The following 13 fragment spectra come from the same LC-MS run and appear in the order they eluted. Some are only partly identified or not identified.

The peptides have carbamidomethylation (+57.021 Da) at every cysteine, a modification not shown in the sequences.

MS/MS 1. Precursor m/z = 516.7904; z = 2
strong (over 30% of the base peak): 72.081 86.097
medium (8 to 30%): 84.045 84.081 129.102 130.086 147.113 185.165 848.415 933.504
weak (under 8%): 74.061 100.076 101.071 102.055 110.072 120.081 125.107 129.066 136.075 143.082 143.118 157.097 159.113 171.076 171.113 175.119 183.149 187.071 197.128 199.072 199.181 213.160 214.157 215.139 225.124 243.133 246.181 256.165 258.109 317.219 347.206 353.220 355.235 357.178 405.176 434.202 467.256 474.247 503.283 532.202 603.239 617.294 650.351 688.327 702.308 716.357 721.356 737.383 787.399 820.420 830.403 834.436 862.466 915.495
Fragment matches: 72.081 is imm(V), 84.045 is imm(E-H2O), 84.081 is imm(K-NH3), 86.097 is imm(L/I), 102.055 is imm(E), 120.081 is imm(F), 129.102 is y1-H2O, 130.086 is y1-NH3, 143.082 is internal T[-18.0106]S-CO, 143.118 is internal AV-CO, 147.113 is y1, 171.076 is internal T[-18.0106]S, 171.113 is internal AV, 185.165 is a2, 187.071 is internal GE, 197.128 is internal LT[-18.0106], 213.160 is b2, 246.181 is y2, 258.109 is internal GEA, 317.219 is y3, 357.178 is internal GEAV, 405.176 is internal FGEA, 467.256 is y9^2, 503.283 is y5, 650.351 is y6, 716.357 is b7, 737.383 is y7, 787.399 is b8, 820.420 is y8, 915.495 is y9-H2O, 933.504 is y9
Assignment: VLT[-18.0106]SFGEAVK - 0.90
Observed mass: 1031.566 Da

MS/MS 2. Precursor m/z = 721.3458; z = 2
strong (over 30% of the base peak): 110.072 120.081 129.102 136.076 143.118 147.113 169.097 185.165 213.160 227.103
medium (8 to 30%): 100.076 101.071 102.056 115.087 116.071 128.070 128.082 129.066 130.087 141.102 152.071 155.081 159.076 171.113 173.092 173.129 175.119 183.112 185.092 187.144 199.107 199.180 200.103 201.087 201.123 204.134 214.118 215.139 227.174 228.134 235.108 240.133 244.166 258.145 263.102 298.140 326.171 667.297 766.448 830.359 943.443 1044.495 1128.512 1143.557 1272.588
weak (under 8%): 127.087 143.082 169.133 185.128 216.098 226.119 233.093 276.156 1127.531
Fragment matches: 101.071 is imm(Q), 102.056 is imm(E), 120.081 is imm(F), 136.076 is imm(Y), 141.102 is a2, 169.097 is b2, 175.119 is y1, 298.140 is b3, 326.171 is internal PEV, 667.297 is y5, 830.359 is y6, 943.443 is y7, 1044.495 is y8, 1143.557 is y9, 1272.588 is y10
Assignment: APEVTLYCQGFR isolated at M+1 - 0.90
Observed mass: 1440.677 Da (M+1 peak)

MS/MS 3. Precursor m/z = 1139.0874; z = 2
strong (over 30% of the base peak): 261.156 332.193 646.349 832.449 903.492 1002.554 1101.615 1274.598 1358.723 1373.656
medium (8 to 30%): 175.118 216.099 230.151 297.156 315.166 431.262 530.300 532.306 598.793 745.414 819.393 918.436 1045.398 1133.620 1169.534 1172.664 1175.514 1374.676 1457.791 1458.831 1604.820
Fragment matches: 230.151 is b2, 261.156 is y2, 315.166 is y3-NH3, 332.193 is y3, 431.262 is y4, 532.306 is y5, 646.349 is y6, 745.414 is y7, 832.449 is y8, 903.492 is y9, 918.436 is b8, 1002.554 is y10, 1101.615 is y11, 1172.664 is y12, 1175.514 is b11, 1274.598 is b12, 1358.723 is y14, 1373.656 is b13, 1457.791 is y15, 1604.820 is y16
Assignment: TKEQANM[+15.9949]VGEAVVASVNTVANK isolated at M+1 - 0.99
Observed mass: 2276.160 Da (M+1 peak)

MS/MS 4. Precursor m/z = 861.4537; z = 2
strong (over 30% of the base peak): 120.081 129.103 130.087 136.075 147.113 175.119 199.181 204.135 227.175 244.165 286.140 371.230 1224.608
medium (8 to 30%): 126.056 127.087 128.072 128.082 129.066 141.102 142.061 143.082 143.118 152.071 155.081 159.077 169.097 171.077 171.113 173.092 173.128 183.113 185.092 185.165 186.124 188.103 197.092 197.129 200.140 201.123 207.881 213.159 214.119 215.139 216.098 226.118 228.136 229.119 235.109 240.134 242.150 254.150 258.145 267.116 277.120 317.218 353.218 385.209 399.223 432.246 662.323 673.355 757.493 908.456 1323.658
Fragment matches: none made
Assignment: unknown
Observed mass: 1720.893 Da

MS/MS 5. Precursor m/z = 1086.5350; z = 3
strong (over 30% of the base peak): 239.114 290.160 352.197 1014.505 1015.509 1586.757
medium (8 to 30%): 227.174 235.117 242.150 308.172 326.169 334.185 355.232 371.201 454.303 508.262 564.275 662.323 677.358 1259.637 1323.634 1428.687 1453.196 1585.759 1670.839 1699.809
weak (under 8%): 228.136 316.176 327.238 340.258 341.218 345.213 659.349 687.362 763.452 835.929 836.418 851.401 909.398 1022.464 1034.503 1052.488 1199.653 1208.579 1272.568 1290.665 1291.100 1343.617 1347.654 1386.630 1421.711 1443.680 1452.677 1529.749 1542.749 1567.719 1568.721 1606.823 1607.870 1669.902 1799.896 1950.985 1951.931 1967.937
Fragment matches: 235.117 is internal PH, 239.114 is b2, 242.150 is internal QL, 326.169 is internal LPD, 334.185 is b3-H2O, 352.197 is b3, 371.201 is y3, 508.262 is y4, 564.275 is b5, 659.349 is b6-H2O, 662.323 is y11^2, 677.358 is b6, 835.929 is y14^2, 1034.503 is b9-H2O, 1052.488 is b9, 1259.637 is y11-CH4SO, 1272.568 is b11, 1323.634 is y11, 1343.617 is b12, 1443.680 is y25-H2O^2, 1452.677 is y25^2, 1567.719 is b14-H2O, 1568.721 is b14-H2O 13C, 1585.759 is b14, 1586.757 is b14 13C, 1670.839 is y14, 1799.896 is y15
Assignment: HTLPDLPYDYGALEPHINAEIM[+15.9949]QLHHSK isolated at M+2 - 0.90
Observed mass: 3256.583 Da (M+2 peak)

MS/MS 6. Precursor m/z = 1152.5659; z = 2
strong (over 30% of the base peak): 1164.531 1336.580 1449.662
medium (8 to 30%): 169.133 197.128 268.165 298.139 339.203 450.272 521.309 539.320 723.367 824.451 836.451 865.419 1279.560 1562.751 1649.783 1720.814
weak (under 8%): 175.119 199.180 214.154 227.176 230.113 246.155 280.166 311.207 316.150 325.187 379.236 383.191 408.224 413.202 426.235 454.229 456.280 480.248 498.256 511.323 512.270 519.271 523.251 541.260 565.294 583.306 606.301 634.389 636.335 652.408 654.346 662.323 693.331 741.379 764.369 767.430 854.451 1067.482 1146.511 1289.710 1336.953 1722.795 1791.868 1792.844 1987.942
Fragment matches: 169.133 is internal PV-CO, 175.119 is y1, 197.128 is internal PV, 199.180 is internal LL-CO, 227.176 is internal LL, 230.113 is internal AAS, 246.155 is y2, 268.165 is internal PVA, 298.139 is b3-H2O, 316.150 is b3, 339.203 is internal PVAA, 383.191 is internal LGDP, 413.202 is b4, 426.235 is internal PVAAS, 512.270 is b5, 519.271 is y4, 539.320 is internal PVAASL, 565.294 is b6-H2O, 583.306 is b6, 606.301 is y5, 636.335 is b7-H2O, 654.346 is b7, 693.331 is y6, 723.367 is b8-H2O, 741.379 is b8, 764.369 is y7, 836.451 is b9-H2O, 854.451 is b9, 865.419 is y8, 1067.482 is y10, 1146.511 is y11-H2O, 1164.531 is y11, 1279.560 is y12, 1336.580 is y13, 1449.662 is y14, 1562.751 is y15, 1649.783 is y16, 1720.814 is y17, 1791.868 is y18
Assignment: DSIPVAASLLGDPSDTASSCLAR isolated at M+1 - 0.99
Observed mass: 2303.117 Da (M+1 peak)

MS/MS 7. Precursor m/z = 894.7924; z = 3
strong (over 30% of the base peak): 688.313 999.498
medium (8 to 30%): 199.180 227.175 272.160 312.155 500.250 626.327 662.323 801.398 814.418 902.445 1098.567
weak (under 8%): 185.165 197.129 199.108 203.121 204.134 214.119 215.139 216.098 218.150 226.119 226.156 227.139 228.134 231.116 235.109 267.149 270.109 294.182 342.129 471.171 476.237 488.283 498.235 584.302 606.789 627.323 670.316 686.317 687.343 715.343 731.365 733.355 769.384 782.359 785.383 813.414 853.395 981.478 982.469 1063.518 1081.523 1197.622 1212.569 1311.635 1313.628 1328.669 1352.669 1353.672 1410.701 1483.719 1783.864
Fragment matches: 197.129 is internal PV, 199.108 is internal TP, 203.121 is internal VM-CO, 215.139 is internal TL, 218.150 is y2, 226.156 is internal KP, 231.116 is internal VM, 270.109 is internal PGD, 272.160 is b3, 312.155 is internal PVD, 342.129 is internal PDE, 471.171 is internal PDEE, 476.237 is y4, 498.235 is internal PVDW, 500.250 is y9^2, 626.327 is internal PVDWK, 688.313 is y6, 733.355 is b14-H2O^2, 769.384 is b7, 801.398 is y7, 902.445 is y8, 981.478 is y9-H2O, 982.469 is y9-NH3, 999.498 is y9, 1081.523 is y10-NH3, 1098.567 is y10, 1197.622 is y11, 1311.635 is y12-NH3, 1328.669 is y12, 1352.669 is b13, 1353.672 is b13 13C, 1410.701 is y13-NH3, 1483.719 is b14, 1783.864 is y17
Assignment: VATPVDWKPGDSVMVVPTLPDEEAK isolated at M+2 - 0.99
Observed mass: 2681.355 Da (M+2 peak)

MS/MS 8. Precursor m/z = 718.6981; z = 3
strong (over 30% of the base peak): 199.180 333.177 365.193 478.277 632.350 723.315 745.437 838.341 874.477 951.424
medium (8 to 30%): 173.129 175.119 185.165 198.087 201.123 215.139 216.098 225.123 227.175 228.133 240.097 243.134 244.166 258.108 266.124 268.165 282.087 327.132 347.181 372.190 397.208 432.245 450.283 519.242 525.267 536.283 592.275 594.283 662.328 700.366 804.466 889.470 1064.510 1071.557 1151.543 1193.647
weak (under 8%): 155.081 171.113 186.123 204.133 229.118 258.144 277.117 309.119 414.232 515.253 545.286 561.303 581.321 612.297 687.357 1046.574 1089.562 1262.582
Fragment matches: 155.081 is internal PG, 171.113 is internal GL, 173.129 is internal SL-CO, 198.087 is internal QS-H2O, 199.180 is internal LL-CO, 201.123 is internal SL, 215.139 is internal LE-CO, 216.098 is internal QS, 225.123 is internal LE-H2O, 227.175 is internal LL, 228.133 is internal QV, 229.118 is internal LD, 240.097 is internal EQ-H2O, 243.134 is internal LE, 258.108 is internal EQ, 258.144 is y2-H2O, 266.124 is b2, 268.165 is internal IPG, 333.177 is y3, 347.181 is b3-H2O, 365.193 is b3, 397.208 is internal PGLE, 414.232 is y4-H2O, 432.245 is y4, 450.283 is a4, 478.277 is b4, 525.267 is internal PGLEQ, 536.283 is b10-H2O^2, 545.286 is b10^2, 592.275 is y5, 612.297 is internal PGLEQS, 632.350 is b6, 723.315 is y6, 745.437 is b7, 838.341 is y7, 874.477 is b8, 951.424 is y8, 1064.510 is y9, 1071.557 is b10-H2O, 1089.562 is b10, 1151.543 is y10, 1262.582 is y11-NH3
Assignment: HQVIPGLEQSLLDMCVGEK isolated at M+1 - 0.99
Observed mass: 2153.072 Da (M+1 peak)

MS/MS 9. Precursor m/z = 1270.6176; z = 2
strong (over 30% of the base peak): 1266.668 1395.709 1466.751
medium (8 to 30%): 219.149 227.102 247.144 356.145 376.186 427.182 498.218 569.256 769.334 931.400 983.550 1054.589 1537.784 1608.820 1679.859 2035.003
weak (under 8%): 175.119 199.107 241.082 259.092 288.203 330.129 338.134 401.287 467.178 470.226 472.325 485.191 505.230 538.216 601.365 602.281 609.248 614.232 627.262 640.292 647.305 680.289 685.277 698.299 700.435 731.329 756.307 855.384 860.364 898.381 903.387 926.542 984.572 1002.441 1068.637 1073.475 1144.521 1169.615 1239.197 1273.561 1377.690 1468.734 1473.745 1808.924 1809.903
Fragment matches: 175.119 is y1, 199.107 is internal EP-CO, 219.149 is a2, 227.102 is internal EP, 241.082 is internal EE-H2O, 247.144 is b2, 259.092 is internal EE, 288.203 is y2, 330.129 is internal EEA, 338.134 is internal EEP-H2O, 356.145 is internal EEP, 376.186 is b3, 401.287 is y3, 427.182 is internal PEEA, 472.325 is y4, 485.191 is internal EEPE, 498.218 is internal PEEAA, 505.230 is b4, 569.256 is internal PEEAAA, 601.365 is y5, 602.281 is b5, 700.435 is y6, 731.329 is b6, 860.364 is b7, 931.400 is b8, 983.550 is y9, 1002.441 is b9, 1054.589 is y10, 1073.475 is b10, 1144.521 is b11, 1169.615 is y11, 1266.668 is y12, 1273.561 is b12, 1377.690 is y13-H2O, 1395.709 is y13, 1466.751 is y14, 1537.784 is y15, 1608.820 is y16, 1679.859 is y17, 2035.003 is y20
Assignment: FVEEPEEAAAAEPDAGPEVEALLR isolated at M+1 - 0.99
Observed mass: 2539.221 Da (M+1 peak)

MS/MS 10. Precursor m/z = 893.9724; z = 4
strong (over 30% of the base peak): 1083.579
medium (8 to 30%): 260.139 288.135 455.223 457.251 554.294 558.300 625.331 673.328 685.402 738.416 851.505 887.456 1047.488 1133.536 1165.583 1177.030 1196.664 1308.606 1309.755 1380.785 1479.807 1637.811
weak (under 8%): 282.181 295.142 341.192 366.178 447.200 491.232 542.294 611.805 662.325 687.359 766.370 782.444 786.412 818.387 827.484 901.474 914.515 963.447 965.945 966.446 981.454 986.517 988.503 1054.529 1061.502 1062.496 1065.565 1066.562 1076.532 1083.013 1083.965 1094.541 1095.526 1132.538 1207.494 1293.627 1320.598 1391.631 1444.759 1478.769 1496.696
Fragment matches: 282.181 is internal LPA, 455.223 is internal PAGSAA, 457.251 is y4, 491.232 is b9^2, 542.294 is y10^2, 558.300 is y5, 611.805 is b12^2, 673.328 is y6, 766.370 is b7, 786.412 is y7, 887.456 is y8, 963.447 is b9-H2O, 981.454 is b9, 986.517 is y9, 1065.565 is y10-H2O, 1066.562 is y10-NH3, 1076.532 is b10-H2O, 1083.579 is y10, 1094.541 is b10, 1165.583 is b11, 1196.664 is y11, 1293.627 is b13, 1309.755 is y12, 1380.785 is y13, 1637.811 is b17
Assignment: GAVHQLCQSLAGASSGLPAGSAAVAILPVTLDTPANR isolated at M+2 - 0.90
Observed mass: 3571.860 Da (M+2 peak)

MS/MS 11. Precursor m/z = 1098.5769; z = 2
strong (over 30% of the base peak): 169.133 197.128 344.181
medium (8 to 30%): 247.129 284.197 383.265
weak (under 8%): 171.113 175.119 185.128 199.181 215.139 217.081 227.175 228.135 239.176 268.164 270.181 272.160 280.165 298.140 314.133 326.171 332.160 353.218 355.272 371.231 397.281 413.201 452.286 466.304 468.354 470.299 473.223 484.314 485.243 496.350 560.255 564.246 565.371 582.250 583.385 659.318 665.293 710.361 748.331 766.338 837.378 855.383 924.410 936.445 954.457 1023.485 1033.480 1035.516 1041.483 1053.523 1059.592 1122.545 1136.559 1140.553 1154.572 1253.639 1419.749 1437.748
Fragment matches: 169.133 is internal PV-CO, 171.113 is internal AV, 185.128 is b2, 197.128 is internal PV, 217.081 is internal SE, 247.129 is y2, 270.181 is internal AVV, 272.160 is internal TAV, 284.197 is b3, 314.133 is internal SEP, 326.171 is y3-H2O, 332.160 is internal SPF, 344.181 is y3, 355.272 is a4, 371.231 is internal TAVV, 383.265 is b4, 413.201 is internal VSEP, 468.354 is a5, 473.223 is y4, 496.350 is b5, 560.255 is y5, 565.371 is b6-H2O, 583.385 is b6, 659.318 is y6, 1059.592 is b10-H2O, 1419.749 is b14-H2O, 1437.748 is b14
Assignment: IAVVLSPFSYSTTAVVSEPVE isolated at M+1 - 0.99
Observed mass: 2195.139 Da (M+1 peak)

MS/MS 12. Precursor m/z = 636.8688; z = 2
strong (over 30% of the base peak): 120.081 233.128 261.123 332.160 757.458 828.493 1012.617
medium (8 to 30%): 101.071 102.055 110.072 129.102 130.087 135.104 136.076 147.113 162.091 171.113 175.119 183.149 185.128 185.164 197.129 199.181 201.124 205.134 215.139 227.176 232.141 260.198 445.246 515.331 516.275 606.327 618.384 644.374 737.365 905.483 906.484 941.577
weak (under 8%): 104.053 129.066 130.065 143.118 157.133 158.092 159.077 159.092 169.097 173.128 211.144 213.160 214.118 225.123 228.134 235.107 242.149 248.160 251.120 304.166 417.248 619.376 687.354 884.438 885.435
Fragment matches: 102.055 is imm(E), 136.076 is imm(Y), 143.118 is internal GL-CO, 157.133 is internal AL-CO, 158.092 is y1-NH3, 162.091 is a1, 171.113 is internal GL, 175.119 is y1, 185.128 is internal AL, 199.181 is internal LL-CO, 227.176 is internal LL, 232.141 is y2, 233.128 is a2, 261.123 is b2, 304.166 is a3, 332.160 is b3, 417.248 is a4, 445.246 is b4, 515.331 is y5, 644.374 is y6, 757.458 is y7, 828.493 is y8, 941.577 is y9, 1012.617 is y10
Assignment: [+26.0157]-YAALALEGLLGR - 0.85
Observed mass: 1271.723 Da

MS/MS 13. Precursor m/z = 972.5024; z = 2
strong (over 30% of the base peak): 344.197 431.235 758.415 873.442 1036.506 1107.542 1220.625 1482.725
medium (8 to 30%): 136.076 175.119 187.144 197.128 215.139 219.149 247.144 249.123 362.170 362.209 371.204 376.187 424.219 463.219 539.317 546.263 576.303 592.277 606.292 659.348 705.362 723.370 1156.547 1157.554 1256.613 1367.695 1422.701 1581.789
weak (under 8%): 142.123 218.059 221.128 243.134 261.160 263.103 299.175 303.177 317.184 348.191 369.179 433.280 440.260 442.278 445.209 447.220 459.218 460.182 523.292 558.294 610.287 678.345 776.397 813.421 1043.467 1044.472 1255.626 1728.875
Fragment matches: 136.076 is imm(Y), 175.119 is y1, 187.144 is a2, 197.128 is b2-H2O, 215.139 is b2, 219.149 is internal FV-CO, 221.128 is internal TF-CO, 247.144 is internal FV, 249.123 is internal TF, 261.160 is internal FL, 263.103 is internal DF, 303.177 is y2, 344.197 is b3-H2O, 348.191 is internal TFV, 362.170 is internal FVD, 362.209 is b3, 376.187 is internal DFL, 431.235 is y3, 463.219 is internal TFVD, 546.263 is y4, 558.294 is b5-H2O, 576.303 is b5, 659.348 is y5, 705.362 is b6-H2O, 723.370 is b6, 758.415 is y6, 873.442 is y7, 1036.506 is y8, 1107.542 is y9, 1220.625 is y10, 1367.695 is y11, 1482.725 is y12, 1581.789 is y13
Assignment: ITFVDFLAYDVLDQQR isolated at M+1 - 0.99
Observed mass: 1942.990 Da (M+1 peak)

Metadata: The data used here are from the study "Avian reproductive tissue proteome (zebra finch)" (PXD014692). Origin (species): Taeniopygia guttata. The study characterises the germline-restricted chromosome (GRC) of the zebra finch and tests whether GRC-linked gene paralogs are translated. Testes from seven males and ovaries from two females were analysed by gel-fractionated shotgun proteomics, searching for peptides specific to GRC-linked versus autosomal paralogs. Experimental condition: run type: fraction series; extract: RIPA buffer protein extract, SDS-PAGE in-gel tryptic digest. Enzyme: trypsin. The measurements used Q Exactive as the mass spectrometer and HCD for fragmentation.